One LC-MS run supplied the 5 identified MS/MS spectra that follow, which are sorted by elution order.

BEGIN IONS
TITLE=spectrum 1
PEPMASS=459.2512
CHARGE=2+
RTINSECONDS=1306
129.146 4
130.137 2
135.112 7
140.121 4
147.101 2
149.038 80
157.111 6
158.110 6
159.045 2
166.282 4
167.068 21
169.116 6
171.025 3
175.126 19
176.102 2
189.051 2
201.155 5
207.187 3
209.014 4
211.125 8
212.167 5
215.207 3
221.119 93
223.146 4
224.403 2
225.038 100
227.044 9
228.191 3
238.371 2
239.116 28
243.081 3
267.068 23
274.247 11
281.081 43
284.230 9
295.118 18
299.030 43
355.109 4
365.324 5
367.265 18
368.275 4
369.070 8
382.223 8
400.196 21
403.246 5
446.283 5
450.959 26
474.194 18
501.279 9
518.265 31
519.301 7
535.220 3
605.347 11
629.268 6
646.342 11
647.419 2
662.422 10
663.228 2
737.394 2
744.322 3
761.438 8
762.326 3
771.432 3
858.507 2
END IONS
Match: RVFDQPR
Estimated confidence: 90%
Identified fragments: 403.25 is b(3) +RVF, 518.27 is b(4) +D, 646.34 is b(5) +Q, 157.11 is y(1)-H2O, 382.22 is y(3)-H2O

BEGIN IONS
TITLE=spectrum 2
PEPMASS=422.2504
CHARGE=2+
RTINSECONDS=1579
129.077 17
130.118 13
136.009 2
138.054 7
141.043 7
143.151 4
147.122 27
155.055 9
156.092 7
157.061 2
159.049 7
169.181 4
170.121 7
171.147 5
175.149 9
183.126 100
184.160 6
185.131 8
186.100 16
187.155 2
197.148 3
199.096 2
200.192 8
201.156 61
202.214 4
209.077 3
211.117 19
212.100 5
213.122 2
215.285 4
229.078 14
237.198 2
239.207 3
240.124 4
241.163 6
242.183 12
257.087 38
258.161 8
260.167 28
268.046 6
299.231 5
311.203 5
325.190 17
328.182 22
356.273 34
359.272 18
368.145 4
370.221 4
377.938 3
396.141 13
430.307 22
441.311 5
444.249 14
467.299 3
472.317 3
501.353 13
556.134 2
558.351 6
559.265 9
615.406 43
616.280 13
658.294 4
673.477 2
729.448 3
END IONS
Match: EVGGAAVIK
Estimated confidence: 90%
Identified fragments: 359.27 is y(3) +VIK, 430.31 is y(4) +A, 501.35 is y(5) +A, 558.35 is y(6) +G, 615.41 is y(7) +G, 211.12 is b(2)-H2O

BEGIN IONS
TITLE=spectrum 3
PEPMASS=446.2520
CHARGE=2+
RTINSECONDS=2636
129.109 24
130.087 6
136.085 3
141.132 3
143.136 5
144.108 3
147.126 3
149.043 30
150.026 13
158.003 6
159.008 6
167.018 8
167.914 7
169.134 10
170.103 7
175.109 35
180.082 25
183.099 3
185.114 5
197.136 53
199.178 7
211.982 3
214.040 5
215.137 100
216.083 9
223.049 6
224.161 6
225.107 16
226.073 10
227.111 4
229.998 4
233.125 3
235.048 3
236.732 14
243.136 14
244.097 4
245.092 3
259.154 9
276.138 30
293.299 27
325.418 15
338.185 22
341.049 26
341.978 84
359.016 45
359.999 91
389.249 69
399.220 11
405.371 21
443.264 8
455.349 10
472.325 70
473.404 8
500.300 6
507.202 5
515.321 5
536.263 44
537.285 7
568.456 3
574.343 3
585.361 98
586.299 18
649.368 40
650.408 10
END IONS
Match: EILM[+15.9949]LTR
Estimated confidence: 90%
Identified fragments: 389.25 is y(3) +LTR, 649.37 is y(5) +LM[+15.9949], 243.14 is b(2) +EI, 215.14 is a(2)

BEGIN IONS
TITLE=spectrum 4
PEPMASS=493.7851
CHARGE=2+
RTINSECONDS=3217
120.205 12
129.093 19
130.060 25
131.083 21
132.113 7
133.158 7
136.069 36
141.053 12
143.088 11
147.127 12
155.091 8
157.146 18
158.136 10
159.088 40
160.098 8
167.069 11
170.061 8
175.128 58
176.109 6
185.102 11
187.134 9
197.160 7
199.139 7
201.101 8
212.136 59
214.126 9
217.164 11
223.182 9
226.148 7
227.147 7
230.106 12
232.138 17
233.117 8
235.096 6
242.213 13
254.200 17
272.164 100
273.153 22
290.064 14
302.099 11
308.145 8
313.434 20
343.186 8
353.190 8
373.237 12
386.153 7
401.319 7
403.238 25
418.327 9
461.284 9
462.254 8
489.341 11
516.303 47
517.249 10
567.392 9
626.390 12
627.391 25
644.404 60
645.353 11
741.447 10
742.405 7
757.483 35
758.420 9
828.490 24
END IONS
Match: ASALQILDR
Estimated confidence: 99%
Identified fragments: 403.24 is y(3) +LDR, 516.30 is y(4) +I, 757.48 is y(6) +LQ, 828.49 is y(7) +A, 230.11 is b(3) +ASA, 343.19 is b(4) +L, 131.08 is a(2)

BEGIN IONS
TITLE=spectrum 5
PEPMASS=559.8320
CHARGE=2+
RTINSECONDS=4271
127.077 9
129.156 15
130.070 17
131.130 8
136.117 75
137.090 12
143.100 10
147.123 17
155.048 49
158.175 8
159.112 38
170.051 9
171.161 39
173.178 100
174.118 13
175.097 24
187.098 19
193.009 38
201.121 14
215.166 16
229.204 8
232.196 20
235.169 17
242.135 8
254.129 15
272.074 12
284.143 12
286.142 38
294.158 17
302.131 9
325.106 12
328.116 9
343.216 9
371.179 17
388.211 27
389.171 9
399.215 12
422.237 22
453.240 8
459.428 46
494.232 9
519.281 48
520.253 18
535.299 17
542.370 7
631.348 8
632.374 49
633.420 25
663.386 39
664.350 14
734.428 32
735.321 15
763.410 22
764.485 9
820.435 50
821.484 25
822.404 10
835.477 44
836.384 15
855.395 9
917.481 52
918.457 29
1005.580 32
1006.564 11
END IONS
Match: IGLTAGALGAFK
Estimated confidence: 90%
Identified fragments: 422.24 is y(4), 663.39 is y(7) +GAL, 734.43 is y(8) +A, 835.48 is y(9) +T, 1005.58 is y(11) +GL

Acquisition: Species of origin: Mycolicibacterium smegmatis. Conditions of this sample: material: whole cells; medium: Middlebrook 7H9; time: mid-exponential phase (OD600 0.8); genotype: nagA deletion mutant. Enzyme: trypsin. Acquisition was done on Orbitrap Fusion.